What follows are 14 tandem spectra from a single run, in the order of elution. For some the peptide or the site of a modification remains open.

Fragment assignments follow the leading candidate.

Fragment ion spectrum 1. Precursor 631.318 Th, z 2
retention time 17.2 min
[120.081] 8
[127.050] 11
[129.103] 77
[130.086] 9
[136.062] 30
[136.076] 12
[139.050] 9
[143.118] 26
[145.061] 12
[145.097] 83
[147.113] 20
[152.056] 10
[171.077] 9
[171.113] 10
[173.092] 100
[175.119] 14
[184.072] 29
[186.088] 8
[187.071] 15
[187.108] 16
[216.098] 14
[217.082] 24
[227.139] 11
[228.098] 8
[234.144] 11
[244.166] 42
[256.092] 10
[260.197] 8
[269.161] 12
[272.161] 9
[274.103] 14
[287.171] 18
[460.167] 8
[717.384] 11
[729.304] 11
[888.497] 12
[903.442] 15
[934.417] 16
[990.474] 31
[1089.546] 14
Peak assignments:
  147.113 y1
  244.166 y2
  717.384 y7
  903.442 y9
  990.474 y10
  1089.546 y11
  173.092 b2
  272.161 b3
  129.103 y1-H2O
  130.086 y1-NH3
  227.139 y2-NH3
  145.097 a2
  127.050 int. SG-H2O
  143.118 int. AV-CO
  145.061 int. SG
  171.113 int. AV
  187.071 int. GE
  187.108 int. VS
  256.092 int. SGE-H2O
  274.103 int. SGE
Plausible peptides:
- TAVSGEDASTVPK (99%)
Modifications: none | Formula: C52H88N14O22 | Matched intensity: 66%

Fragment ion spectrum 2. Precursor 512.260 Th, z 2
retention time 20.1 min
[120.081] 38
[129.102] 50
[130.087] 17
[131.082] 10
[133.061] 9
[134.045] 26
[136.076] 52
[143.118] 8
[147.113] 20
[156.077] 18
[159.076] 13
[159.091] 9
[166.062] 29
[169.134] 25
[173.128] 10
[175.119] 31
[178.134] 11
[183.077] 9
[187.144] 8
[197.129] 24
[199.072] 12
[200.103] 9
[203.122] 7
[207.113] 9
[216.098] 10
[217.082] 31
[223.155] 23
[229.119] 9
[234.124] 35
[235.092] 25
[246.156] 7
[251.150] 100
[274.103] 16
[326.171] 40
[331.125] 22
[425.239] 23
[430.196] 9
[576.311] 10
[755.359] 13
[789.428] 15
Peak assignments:
  134.045 y1
  235.092 y2
  251.150 b2
  576.311 b5
  789.428 b8
  217.082 y2-H2O
  274.103 y3-H2O
  331.125 y4-H2O
  430.196 y5-H2O
  755.359 y8-H2O
  223.155 a2
  216.098 int. GGT
  326.171 int. PVE
  425.239 int. PVEV
Plausible peptides:
- LHPVEVGGTD (75%)

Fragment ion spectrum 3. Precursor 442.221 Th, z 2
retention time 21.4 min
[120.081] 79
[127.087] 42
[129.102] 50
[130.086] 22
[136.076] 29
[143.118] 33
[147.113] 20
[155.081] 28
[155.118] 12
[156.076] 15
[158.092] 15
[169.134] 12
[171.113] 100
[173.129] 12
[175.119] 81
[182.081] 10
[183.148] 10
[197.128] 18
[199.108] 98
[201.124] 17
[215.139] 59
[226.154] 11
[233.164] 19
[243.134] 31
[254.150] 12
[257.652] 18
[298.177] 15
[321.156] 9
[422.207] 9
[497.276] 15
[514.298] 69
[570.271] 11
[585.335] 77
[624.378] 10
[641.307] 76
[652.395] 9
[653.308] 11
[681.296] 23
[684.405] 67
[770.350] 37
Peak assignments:
  175.119 y1
  570.271 y4
  641.307 y5
  321.156 y5++
  770.350 y6
  243.134 b2
  158.092 y1-NH3
  422.207 y3-NH3
  215.139 a2
  136.076 imm. Y
Plausible peptides:
- IEAMTYR (95%)
Modifications: none | Formula: C38H62N10O12S | Matched intensity: 28%

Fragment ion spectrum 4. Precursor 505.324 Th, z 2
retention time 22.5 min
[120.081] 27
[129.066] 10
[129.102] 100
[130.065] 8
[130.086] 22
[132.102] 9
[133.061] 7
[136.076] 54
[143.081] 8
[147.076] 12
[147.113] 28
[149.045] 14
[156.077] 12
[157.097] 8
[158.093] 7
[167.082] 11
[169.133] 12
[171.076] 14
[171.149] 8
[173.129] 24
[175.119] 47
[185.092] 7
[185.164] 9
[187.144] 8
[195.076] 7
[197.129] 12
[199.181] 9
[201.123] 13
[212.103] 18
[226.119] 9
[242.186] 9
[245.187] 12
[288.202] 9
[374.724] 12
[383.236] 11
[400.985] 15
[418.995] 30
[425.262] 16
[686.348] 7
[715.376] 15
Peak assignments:
  132.102 y1
  245.187 y2
  242.186 b2
  383.236 b7++
  374.724 b7-NH3++
Plausible peptides:
- KLKPNPSLL (45%)

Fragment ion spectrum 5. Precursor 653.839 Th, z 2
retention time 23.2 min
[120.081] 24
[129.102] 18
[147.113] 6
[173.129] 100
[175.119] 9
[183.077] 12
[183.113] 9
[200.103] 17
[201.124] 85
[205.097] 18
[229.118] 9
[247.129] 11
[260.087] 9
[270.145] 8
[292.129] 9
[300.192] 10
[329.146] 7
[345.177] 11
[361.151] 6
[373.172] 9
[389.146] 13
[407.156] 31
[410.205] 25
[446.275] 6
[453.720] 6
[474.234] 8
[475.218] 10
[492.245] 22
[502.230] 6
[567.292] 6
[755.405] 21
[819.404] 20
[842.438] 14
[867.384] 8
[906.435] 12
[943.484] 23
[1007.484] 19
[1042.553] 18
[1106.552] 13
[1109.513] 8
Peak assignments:
  175.119 y1
  446.275 y4
  819.404 y7
  410.205 y7++
  906.435 y8
  453.720 y8++
  1007.484 y9
  1106.552 y10
  201.124 b2
  300.192 b3
  755.405 y7-CH4SO
  842.438 y8-CH4SO
  943.484 y9-CH4SO
  1042.553 y10-CH4SO
  183.113 b2-H2O
  173.129 a2
Plausible peptides:
- TVVTSPM(ox)EGTIR (99%)
Modifications: oxidation on M7 | Formula: C54H95N15O20S | Matched intensity: 58%

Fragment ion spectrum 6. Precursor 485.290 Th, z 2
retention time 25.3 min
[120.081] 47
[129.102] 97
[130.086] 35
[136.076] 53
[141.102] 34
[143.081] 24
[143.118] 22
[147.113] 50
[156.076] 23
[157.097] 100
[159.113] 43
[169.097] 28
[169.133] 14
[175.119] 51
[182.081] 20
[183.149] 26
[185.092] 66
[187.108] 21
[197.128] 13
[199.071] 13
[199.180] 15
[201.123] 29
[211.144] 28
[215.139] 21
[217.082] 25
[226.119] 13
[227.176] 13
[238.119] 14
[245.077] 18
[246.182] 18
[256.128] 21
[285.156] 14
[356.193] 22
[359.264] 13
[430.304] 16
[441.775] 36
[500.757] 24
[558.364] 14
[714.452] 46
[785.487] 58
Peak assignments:
  147.113 y1
  246.182 y2
  359.264 y3
  430.304 y4
  558.364 y5
  714.452 y7
  785.487 y8
  441.775 y9++
  185.092 b2
  256.128 b3
  129.102 y1-H2O
  130.086 y1-NH3
  238.119 b3-H2O
  157.097 a2
  226.119 int. PAG
  285.156 int. GVQ
  356.193 int. AGVQ
Plausible peptides:
- SPAGVQALVK (99%)
Modifications: none | Formula: C43H76N12O13 | Matched intensity: 51%

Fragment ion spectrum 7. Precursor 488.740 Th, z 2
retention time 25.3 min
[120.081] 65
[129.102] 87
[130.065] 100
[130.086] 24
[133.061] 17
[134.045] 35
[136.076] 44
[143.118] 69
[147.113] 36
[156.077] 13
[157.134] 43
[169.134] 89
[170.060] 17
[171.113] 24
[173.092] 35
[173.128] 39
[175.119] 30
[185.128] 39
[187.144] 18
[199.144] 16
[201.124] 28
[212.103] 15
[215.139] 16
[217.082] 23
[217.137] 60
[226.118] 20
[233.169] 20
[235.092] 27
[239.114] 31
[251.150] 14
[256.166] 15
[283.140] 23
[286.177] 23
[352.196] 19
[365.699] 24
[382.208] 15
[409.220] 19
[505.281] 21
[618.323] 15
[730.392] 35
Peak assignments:
  134.045 y1
  235.092 y2
  171.113 b2
  409.220 b4
  217.082 y2-H2O
  143.118 a2
  136.076 imm. Y
Plausible peptides:
- GITHIGYTD (70%)

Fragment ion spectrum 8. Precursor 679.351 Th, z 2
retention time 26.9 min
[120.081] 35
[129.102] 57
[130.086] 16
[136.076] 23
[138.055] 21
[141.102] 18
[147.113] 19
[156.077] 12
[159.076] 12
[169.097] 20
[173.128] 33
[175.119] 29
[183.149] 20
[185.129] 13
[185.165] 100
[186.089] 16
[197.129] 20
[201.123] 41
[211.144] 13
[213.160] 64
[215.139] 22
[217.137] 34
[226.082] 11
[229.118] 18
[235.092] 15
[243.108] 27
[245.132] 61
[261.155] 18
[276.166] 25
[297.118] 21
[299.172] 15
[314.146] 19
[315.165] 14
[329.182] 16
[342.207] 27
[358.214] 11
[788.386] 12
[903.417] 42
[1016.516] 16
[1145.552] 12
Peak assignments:
  147.113 y1
  261.155 y2
  788.386 y7
  903.417 y8
  1016.516 y9
  1145.552 y10
  213.160 b2
  342.207 b3
  129.102 y1-H2O
  130.086 y1-NH3
  185.165 a2
Plausible peptides:
- LVEIN(deam)GQNVENK (98%)
Modifications: deamidation on N5 | Formula: C57H96N16O22 | Matched intensity: 38%

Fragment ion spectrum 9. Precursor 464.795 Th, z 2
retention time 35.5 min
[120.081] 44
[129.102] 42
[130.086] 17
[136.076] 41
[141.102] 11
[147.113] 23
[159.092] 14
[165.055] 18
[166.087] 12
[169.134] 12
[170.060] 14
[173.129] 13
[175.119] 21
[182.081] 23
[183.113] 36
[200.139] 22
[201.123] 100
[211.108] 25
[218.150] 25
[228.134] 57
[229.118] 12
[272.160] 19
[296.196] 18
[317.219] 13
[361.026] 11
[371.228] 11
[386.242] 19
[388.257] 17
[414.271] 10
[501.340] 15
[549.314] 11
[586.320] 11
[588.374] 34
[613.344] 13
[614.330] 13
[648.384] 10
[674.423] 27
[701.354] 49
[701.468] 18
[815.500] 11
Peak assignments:
  147.113 y1
  218.150 y2
  317.219 y3
  388.257 y4
  501.340 y5
  588.374 y6
  815.500 y8
  228.134 b2
  129.102 y1-H2O
  130.086 y1-NH3
  201.123 y2-NH3
  371.228 y4-NH3
  211.108 b2-NH3
  200.139 a2
  272.160 int. SLA
Plausible peptides:
- LNISLAVAK (99%)
Modifications: none | Formula: C42H77N11O12 | Matched intensity: 47%

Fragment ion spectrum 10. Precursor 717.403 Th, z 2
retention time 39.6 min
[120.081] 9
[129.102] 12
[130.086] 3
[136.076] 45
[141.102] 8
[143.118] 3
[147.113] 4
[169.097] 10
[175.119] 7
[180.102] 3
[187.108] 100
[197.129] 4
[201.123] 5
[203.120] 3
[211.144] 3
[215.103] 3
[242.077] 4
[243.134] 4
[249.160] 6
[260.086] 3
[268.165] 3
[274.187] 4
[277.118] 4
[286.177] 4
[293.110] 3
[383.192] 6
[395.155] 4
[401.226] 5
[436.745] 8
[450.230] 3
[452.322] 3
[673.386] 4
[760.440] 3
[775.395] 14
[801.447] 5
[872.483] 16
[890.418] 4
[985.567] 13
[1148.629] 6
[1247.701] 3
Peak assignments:
  187.108 y2
  286.177 y3
  673.386 b7
  801.447 b8
  401.226 b8++
  872.483 b9
  436.745 b9++
  985.567 b10
  1148.629 b11
  1247.701 b12
  268.165 y3-H2O
  169.097 b2-NH3
  197.129 int. VP
  201.123 int. SI
  136.076 imm. Y
Plausible peptides:
- KGSITSVQAIYVPA (90%)
Modifications: none | Formula: C65H108N16O20 | Matched intensity: 65%

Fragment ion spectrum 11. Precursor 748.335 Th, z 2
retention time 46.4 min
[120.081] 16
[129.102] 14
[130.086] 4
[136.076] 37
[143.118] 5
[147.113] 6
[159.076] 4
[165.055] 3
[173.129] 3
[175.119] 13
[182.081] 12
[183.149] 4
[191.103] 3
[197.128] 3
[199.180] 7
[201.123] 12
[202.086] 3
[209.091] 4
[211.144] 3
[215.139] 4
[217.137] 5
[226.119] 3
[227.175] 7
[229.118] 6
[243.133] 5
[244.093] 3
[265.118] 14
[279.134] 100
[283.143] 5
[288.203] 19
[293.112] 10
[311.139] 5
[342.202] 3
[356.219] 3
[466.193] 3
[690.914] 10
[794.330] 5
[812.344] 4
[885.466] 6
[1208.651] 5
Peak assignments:
  182.081 y1
  279.134 y2
  293.112 b2
  812.344 b6
  794.330 b6-H2O
  265.118 a2
  215.139 int. LE-CO
  243.133 int. LE
  283.143 int. FY-CO
  311.139 int. FY
  120.081 imm. F
  136.076 imm. Y
Plausible peptides:
- YEEDKFYLEPY (60%)

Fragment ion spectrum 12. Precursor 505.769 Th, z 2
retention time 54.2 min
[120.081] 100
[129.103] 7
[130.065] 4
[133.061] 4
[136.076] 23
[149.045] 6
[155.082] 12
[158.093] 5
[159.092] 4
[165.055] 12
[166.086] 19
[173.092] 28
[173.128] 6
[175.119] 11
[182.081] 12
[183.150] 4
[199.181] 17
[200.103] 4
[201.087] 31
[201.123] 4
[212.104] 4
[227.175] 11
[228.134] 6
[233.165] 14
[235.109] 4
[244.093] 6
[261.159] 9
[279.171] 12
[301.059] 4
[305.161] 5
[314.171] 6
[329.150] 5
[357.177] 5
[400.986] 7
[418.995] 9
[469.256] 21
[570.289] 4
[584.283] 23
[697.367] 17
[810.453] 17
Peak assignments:
  175.119 y1
  469.256 y3
  584.283 y4
  697.367 y5
  810.453 y6
  201.087 b2
  314.171 b3
  158.093 y1-NH3
  305.161 y2-NH3
  173.092 a2
  199.181 int. LI-CO
  227.175 int. LI
  120.081 imm. F
Plausible peptides:
- AELIDFFR (99%)
Modifications: none | Formula: C48H71N11O13 | Matched intensity: 58%

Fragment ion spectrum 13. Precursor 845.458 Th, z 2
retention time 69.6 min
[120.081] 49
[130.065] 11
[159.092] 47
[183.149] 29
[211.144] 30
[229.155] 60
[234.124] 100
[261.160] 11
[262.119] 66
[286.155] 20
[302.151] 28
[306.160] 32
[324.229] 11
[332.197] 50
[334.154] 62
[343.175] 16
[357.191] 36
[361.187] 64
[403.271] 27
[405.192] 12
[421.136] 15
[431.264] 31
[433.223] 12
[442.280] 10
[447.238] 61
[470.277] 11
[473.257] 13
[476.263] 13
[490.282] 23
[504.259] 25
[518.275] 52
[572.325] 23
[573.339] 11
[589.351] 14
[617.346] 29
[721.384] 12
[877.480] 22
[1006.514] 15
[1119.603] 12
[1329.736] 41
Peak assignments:
  721.384 y6
  877.480 y8
  1006.514 y9
  1119.603 y10
  1329.736 y12
  262.119 b2
  361.187 b3
  343.175 b3-H2O
  234.124 a2
  324.229 int. PLL
  120.081 imm. F
Plausible peptides:
- NFVPLLEGVAQDFIK (80%)

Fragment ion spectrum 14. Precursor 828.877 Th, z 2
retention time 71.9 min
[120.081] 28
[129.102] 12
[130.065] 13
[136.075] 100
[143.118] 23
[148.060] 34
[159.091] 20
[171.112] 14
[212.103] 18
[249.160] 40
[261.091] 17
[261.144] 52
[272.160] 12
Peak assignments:
  148.060 y1
  261.144 y2
  171.112 b2
  272.160 b3
  143.118 a2
  261.091 int. ME
  136.075 imm. Y
  159.091 imm. W
Plausible peptides:
- GITWGEDTLMEYLE (75%)

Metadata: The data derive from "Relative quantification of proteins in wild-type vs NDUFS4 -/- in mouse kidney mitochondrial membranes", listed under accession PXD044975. The sample material stems from Mus musculus. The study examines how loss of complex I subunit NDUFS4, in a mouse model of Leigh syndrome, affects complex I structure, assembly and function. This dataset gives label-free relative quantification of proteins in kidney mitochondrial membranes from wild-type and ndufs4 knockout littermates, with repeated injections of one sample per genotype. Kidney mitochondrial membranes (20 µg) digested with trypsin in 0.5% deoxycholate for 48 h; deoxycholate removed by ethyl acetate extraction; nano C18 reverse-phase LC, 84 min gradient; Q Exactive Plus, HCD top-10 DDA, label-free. Protease used: trypsin. Fragmented by HCD.